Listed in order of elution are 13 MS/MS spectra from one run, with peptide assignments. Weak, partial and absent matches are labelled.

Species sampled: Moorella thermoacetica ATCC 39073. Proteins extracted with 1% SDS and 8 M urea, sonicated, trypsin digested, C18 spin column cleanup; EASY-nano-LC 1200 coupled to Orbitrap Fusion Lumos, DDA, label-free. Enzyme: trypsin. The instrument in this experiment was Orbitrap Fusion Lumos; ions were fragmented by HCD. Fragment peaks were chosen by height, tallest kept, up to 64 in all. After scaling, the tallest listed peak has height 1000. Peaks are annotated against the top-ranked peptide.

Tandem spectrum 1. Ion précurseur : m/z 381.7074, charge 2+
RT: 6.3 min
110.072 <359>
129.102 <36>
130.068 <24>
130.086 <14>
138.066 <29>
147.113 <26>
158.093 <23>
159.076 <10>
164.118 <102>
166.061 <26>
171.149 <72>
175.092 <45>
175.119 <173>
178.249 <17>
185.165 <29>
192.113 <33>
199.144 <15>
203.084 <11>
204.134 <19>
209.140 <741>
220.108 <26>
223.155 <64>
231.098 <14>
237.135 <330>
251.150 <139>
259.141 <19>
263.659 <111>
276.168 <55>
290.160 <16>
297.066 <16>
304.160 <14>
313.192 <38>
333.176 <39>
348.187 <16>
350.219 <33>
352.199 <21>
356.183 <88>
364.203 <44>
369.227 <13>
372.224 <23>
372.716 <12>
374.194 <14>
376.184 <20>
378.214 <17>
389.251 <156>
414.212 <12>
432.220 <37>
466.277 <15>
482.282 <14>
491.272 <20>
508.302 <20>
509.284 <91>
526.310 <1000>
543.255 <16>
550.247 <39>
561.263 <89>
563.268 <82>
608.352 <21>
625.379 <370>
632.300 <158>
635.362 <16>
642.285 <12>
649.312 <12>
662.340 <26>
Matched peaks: y1-H2O (129.102), y1-NH3 (130.086), y1 (147.113), a2 (171.149), b2 (199.144), y3 (333.176), y5 (563.268), y6 (662.340)
Candidate: VVTEGEK via the M+1 peak (prob. 30%)

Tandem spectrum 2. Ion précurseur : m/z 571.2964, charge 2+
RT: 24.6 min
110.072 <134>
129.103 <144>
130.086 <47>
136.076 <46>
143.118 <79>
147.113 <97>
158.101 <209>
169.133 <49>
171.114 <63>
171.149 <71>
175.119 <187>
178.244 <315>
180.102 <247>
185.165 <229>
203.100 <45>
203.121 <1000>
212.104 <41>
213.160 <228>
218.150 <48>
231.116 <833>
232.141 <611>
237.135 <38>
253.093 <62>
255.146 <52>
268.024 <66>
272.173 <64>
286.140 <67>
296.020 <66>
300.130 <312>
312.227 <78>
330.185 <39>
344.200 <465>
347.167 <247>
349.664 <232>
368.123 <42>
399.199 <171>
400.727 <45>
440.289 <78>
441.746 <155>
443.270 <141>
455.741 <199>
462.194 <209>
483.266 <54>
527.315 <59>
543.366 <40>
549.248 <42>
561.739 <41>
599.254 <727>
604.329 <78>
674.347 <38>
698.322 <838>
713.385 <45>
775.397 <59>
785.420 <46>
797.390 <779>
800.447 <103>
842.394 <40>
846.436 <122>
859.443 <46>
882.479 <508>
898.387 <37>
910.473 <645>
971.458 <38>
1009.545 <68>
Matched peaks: immonium H (110.072), y1 (175.119), internal VI-CO (185.165), a2 (203.121), internal VI (213.160), b2 (231.116), y2 (232.141), internal VH (237.135), internal HD (253.093), y5++ (300.130), internal VIV (312.227), b3 (344.200), y3 (347.167), y6++ (349.664), internal HDD (368.123), y7++ (399.199), b4 (443.270), y8++ (455.741), y4 (462.194), y5 (599.254), y6 (698.322), y7 (797.390), y8 (910.473), y9 (1009.545)
Candidate: MVIVVHDDGR via the M+1 peak (prob. 99%)

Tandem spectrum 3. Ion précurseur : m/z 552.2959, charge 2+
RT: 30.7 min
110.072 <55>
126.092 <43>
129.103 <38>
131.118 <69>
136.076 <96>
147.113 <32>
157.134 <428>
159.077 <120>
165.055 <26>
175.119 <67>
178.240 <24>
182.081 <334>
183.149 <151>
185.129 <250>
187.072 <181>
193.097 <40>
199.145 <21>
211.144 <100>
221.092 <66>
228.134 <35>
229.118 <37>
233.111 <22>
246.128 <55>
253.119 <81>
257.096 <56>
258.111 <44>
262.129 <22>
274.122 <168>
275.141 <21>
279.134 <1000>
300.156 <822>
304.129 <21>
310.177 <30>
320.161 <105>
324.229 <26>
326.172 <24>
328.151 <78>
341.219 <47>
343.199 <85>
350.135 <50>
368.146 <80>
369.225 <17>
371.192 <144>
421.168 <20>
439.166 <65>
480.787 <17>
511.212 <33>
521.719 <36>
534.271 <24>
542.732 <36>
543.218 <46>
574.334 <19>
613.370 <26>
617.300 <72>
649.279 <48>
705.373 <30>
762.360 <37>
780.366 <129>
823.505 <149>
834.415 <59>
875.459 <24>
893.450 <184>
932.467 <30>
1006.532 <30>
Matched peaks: immonium Y (136.076), y1 (175.119), a2 (183.149), b2 (211.144), b3 (324.229), y6 (617.300), y7-H2O (762.360), y7 (780.366), y8 (893.450), y9 (1006.532)
Candidate: PILYGGAQER (prob. 80%)

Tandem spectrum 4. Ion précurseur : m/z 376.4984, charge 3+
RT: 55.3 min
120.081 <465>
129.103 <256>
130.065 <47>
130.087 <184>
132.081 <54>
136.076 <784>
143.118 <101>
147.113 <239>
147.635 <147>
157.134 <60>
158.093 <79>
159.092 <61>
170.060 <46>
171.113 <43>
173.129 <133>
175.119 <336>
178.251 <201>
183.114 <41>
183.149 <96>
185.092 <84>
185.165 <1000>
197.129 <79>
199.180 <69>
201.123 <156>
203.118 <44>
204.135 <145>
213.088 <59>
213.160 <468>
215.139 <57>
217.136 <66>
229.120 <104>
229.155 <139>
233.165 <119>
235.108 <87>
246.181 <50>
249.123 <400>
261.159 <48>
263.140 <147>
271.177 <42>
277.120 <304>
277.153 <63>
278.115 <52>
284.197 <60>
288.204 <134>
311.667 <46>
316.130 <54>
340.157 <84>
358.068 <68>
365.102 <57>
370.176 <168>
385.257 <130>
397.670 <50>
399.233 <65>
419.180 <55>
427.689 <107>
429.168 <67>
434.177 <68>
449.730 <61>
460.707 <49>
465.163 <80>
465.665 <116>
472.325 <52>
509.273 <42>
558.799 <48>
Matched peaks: y1-NH3 (158.093), immonium W (159.092), y1 (175.119), y2-NH3 (271.177), y2 (288.204), y7++ (370.176), y8-NH3++ (419.180), y8++ (427.689)
Candidate: SWDAAAAELR, carrying a calcium ion in place of two protons (+37.947 Da) at an undetermined site (prob. 40%)

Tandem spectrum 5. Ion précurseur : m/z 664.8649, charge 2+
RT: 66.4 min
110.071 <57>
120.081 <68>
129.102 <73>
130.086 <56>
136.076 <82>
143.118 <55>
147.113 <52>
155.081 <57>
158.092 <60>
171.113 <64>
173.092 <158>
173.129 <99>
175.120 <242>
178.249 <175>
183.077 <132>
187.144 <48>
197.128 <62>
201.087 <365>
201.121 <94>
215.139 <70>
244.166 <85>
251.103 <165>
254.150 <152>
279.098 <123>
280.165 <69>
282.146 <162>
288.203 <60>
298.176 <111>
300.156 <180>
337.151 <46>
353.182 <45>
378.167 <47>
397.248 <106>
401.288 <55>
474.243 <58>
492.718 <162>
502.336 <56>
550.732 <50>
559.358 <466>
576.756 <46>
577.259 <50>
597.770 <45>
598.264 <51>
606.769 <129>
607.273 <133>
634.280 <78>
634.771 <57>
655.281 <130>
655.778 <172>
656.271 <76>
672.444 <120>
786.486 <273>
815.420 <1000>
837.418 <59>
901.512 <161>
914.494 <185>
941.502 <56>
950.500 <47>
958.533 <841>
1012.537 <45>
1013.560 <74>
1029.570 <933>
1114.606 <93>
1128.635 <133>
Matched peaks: internal AV-CO (143.118), y1-NH3 (158.092), internal AV (171.113), a2 (173.092), y1 (175.120), b2-H2O (183.077), internal TL-CO (187.144), internal TL-H2O (197.128), b2 (201.087), internal TL (215.139), b3-H2O (282.146), y2 (288.203), b3 (300.156), b4-H2O (353.182), y3 (401.288), y4 (502.336), y5 (559.358), y6 (672.444), y7 (786.486), y8 (901.512), y9-NH3 (941.502), y9 (958.533), y10-NH3 (1012.537), y10 (1029.570), y11 (1128.635)
Candidate: EAVAGDNIGTLLR (prob. 99%)

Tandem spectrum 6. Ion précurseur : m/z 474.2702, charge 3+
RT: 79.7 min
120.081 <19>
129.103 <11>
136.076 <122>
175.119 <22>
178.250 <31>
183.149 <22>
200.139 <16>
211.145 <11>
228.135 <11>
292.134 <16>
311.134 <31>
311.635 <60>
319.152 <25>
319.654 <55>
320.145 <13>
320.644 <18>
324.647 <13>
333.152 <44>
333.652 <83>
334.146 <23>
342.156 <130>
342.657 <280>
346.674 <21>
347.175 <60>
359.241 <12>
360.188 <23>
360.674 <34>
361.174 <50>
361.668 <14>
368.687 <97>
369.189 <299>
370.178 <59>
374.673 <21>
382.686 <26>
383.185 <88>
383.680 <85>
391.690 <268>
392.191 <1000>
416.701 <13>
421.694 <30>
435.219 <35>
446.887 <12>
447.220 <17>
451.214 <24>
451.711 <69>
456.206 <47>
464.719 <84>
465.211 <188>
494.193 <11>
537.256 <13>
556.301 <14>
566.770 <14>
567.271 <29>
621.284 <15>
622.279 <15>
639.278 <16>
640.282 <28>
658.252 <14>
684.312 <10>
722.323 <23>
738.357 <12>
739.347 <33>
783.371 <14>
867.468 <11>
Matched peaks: -
Candidate: unidentified

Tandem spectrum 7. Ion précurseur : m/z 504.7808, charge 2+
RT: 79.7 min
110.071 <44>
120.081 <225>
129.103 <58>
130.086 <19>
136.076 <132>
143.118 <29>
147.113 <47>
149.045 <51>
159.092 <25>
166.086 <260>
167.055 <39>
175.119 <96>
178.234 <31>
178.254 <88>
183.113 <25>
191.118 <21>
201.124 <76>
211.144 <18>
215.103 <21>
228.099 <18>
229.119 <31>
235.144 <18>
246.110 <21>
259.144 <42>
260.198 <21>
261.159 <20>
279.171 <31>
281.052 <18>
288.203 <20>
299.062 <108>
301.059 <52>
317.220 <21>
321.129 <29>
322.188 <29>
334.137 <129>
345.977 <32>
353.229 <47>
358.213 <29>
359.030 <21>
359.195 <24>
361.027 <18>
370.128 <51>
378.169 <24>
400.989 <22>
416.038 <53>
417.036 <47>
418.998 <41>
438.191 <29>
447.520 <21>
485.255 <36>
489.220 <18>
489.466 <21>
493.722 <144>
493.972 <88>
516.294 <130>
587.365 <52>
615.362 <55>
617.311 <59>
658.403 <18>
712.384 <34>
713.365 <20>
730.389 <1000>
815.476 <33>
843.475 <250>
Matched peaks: immonium F (120.081), immonium Y (136.076), y1 (166.086), internal DL-CO (201.124), internal VD (215.103), internal DL (229.119), y2-H2O (261.159), y2 (279.171), b3 (353.229), internal YVD (378.169), b4 (516.294), a5 (587.365), b5 (615.362), b6-H2O (712.384), b6-NH3 (713.365), b6 (730.389), a7 (815.476), b7 (843.475)
Candidate: RPVYVDLF (prob. 98%)

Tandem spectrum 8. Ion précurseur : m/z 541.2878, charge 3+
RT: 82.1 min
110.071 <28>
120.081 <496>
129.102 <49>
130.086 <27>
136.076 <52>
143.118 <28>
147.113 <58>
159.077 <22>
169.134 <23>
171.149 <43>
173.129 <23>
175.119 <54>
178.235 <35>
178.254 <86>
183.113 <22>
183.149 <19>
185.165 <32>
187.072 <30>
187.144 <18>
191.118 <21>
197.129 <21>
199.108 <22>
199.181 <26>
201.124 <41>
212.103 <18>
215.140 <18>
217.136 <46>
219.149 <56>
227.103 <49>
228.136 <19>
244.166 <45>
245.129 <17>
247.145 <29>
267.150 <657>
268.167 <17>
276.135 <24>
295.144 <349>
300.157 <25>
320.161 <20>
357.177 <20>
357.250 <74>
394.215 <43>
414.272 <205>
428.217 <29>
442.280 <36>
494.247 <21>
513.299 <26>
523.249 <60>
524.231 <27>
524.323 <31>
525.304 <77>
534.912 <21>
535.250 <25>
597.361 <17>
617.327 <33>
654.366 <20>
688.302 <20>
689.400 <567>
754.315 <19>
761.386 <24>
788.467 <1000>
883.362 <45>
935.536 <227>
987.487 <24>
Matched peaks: immonium F (120.081), y1-H2O (129.102), y1-NH3 (130.086), immonium Y (136.076), y1 (147.113), a2 (173.129), b2-H2O (183.113), b2 (201.124), y2 (244.166), y5-H2O++ (300.157), y9++ (494.247), y5 (617.327), y7 (761.386), y9 (987.487)
Candidate: VTVYGLPEGSPFEPK via the M+2 peak (prob. 55%)

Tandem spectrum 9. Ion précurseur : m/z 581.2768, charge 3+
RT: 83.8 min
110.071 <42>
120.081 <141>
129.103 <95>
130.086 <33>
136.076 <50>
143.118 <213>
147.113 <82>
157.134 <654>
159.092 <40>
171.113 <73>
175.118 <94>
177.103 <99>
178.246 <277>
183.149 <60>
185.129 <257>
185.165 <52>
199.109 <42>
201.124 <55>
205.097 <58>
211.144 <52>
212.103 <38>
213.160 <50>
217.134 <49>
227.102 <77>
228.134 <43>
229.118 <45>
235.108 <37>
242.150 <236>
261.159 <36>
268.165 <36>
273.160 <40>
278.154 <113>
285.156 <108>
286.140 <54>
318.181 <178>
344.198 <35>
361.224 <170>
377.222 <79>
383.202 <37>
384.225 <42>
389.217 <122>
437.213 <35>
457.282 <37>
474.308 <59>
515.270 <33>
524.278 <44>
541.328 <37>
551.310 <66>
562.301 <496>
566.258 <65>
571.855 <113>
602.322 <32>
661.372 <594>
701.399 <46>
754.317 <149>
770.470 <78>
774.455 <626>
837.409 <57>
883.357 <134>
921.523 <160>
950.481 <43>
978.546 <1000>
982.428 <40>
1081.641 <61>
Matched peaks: immonium F (120.081), y1 (175.118), b3-H2O (212.103), y3 (437.213), y4 (566.258), y6 (754.317), y7 (883.357), y8 (982.428)
Candidate: GTATTVEVVEGMEFDR via the M+1 peak (prob. 80%)

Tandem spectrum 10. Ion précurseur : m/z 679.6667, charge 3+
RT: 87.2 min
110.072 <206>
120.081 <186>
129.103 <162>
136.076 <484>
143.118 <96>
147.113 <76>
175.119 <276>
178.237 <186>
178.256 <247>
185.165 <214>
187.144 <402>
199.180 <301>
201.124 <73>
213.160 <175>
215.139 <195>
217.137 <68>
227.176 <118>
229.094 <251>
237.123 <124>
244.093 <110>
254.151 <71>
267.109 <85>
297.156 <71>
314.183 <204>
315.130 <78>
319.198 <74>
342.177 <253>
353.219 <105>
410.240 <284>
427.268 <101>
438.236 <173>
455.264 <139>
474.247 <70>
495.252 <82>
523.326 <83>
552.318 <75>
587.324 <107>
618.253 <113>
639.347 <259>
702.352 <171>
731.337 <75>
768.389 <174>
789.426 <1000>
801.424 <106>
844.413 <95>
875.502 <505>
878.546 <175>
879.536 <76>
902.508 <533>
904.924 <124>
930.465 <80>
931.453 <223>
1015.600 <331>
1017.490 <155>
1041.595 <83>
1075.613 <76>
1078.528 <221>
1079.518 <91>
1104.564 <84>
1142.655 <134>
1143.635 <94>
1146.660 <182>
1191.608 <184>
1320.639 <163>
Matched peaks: immonium Y (136.076), y1 (175.119), b2 (244.093), b3 (315.130), y4 (474.247), y5 (587.324), y6 (702.352), y7 (801.424), y8 (930.465), y9 (1017.490)
Candidate: DQALYDAGALSEVDLNNAR via the M+2 peak (prob. 90%)

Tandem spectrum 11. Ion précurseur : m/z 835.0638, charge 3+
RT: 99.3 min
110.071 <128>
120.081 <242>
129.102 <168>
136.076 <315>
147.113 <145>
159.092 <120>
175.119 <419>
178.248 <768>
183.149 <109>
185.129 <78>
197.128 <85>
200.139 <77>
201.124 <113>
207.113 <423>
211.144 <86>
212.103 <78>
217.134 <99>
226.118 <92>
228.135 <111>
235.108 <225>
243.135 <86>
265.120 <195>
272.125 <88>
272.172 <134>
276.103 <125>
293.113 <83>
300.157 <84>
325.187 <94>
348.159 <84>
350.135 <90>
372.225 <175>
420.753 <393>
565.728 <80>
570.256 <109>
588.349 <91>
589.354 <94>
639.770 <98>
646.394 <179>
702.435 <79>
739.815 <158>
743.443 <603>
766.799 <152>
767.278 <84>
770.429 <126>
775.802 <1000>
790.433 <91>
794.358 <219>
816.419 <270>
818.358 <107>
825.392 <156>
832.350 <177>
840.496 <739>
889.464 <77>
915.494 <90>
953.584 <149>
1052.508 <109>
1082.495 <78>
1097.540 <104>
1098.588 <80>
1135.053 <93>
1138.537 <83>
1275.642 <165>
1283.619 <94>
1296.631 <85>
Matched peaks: immonium F (120.081), immonium Y (136.076), y1 (175.119), a2 (207.113), b2 (235.108), internal ADY (350.135), y7++ (372.225), y8++ (420.753), y6 (646.394), y7 (743.443), y8 (840.496), y9 (953.584), y20++ (1135.053)
Candidate: SFADYQVTINEEDLPPGVTLTR, carrying a potassium ion in place of a proton (+37.956 Da) at an undetermined site (prob. 40%)

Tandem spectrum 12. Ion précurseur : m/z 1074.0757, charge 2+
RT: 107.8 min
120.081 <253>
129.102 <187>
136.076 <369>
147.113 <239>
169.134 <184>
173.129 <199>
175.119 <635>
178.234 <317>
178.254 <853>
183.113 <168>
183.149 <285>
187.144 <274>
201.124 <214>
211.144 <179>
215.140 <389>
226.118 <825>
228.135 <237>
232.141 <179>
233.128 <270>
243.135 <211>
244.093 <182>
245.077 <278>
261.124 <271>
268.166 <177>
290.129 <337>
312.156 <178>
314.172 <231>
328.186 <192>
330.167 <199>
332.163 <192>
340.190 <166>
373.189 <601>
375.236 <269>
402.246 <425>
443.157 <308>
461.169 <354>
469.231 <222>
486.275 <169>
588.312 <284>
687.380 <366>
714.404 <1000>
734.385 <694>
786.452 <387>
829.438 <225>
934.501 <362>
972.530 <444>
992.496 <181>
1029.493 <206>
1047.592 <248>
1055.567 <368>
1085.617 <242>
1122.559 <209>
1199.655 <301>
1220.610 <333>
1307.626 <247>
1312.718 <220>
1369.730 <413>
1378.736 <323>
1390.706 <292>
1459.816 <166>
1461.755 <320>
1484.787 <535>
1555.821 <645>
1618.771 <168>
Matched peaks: immonium F (120.081), y1-H2O (129.102), immonium Y (136.076), y1 (147.113), a2 (173.129), b2-H2O (183.113), b2 (201.124), y6 (714.404), y7 (829.438), y8 (992.496), y10 (1220.610), y12 (1390.706), y13 (1461.755)
Candidate: SIPQFLAGLLDYDPELEVK (prob. 85%)

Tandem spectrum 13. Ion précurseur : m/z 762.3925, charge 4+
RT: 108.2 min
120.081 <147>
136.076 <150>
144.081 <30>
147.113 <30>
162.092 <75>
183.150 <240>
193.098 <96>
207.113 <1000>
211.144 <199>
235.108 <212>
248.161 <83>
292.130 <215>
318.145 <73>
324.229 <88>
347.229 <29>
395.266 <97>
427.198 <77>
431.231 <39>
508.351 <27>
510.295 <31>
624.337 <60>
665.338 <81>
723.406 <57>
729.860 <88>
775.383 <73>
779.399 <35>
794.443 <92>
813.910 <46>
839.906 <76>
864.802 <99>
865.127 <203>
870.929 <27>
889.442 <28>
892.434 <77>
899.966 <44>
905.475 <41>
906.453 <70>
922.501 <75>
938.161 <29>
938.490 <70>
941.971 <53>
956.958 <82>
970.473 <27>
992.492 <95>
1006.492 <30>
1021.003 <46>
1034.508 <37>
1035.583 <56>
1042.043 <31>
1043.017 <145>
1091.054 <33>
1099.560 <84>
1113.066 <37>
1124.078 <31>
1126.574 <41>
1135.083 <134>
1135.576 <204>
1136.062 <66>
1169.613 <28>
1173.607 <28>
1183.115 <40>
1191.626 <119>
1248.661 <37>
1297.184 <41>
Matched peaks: immonium F (120.081), immonium Y (136.076), y1 (147.113), internal PI-CO (183.150), a2 (207.113), internal PI (211.144), b2 (235.108), y2 (248.161), b3 (292.130), internal GYP (318.145), internal PII (324.229), y3 (347.229), internal PIIA (395.266), internal GYPI (431.231), internal PIIAL (508.351), y4 (510.295), y5 (624.337), b6 (665.338), y6 (723.406), y7 (794.443), y14++ (813.910), y15++ (870.929), y8-NH3 (905.475), y16++ (906.453), y8 (922.501), y17++ (941.971), y18++ (992.492), y19-NH3++ (1034.508), y9 (1035.583), y19++ (1043.017), y20-NH3++ (1091.054), y20++ (1099.560), y21-NH3++ (1126.574), y21++ (1135.083), y21++ iso1 (1135.576), y22-NH3++ (1183.115), y22++ (1191.626)
Candidate: SFGYPIIALTTAANPLDEVLQAVNYVTK with a calcium ion in place of two protons (+37.947 Da) (unlocalised) (prob. 90%)